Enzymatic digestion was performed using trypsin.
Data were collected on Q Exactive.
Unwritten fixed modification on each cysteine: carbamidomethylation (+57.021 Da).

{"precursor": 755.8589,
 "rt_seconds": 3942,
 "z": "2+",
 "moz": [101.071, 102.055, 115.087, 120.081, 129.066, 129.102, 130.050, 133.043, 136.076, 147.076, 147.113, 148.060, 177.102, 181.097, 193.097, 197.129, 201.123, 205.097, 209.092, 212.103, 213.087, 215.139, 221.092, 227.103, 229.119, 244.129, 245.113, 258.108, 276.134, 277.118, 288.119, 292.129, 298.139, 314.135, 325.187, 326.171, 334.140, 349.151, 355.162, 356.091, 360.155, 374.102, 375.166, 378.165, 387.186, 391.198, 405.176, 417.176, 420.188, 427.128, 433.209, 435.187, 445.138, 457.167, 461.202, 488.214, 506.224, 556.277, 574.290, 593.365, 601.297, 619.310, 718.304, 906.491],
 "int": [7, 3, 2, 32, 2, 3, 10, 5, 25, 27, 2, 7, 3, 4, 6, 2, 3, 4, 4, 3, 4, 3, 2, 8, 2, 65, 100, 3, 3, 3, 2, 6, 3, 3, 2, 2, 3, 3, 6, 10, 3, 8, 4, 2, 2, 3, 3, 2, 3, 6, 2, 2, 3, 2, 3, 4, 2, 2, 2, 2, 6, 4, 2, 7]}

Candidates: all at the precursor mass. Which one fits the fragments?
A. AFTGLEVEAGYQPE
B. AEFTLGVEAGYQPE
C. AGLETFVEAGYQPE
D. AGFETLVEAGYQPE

AGFETLVEAGYQPE, option D.

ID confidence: 0.99
Labelled peaks: 148.060 (y1), 245.113 (y2), 129.066 (b2), 276.134 (b3), 405.176 (b4), 506.224 (b5), 619.310 (b6), 130.050 (y1-H2O), 227.103 (y2-H2O), 355.162 (y3-H2O), 488.214 (b5-H2O), 601.297 (b6-H2O), 101.071 (a2), 177.102 (internal GF-CO), 193.097 (internal GY-CO), 197.129 (internal TL-H2O), 201.123 (internal VE-CO), 205.097 (internal GF), 215.139 (internal TL), 221.092 (internal GY), 229.119 (internal VE), 258.108 (internal EAG), 277.118 (internal FE), 292.129 (internal YQ), 334.140 (internal GFE), 349.151 (internal GYQ), 360.155 (internal FET-H2O), 378.165 (internal FET), 420.188 (internal AGYQ), 435.187 (internal GFET), 102.055 (imm. E), 120.081 (imm. F), 136.076 (imm. Y)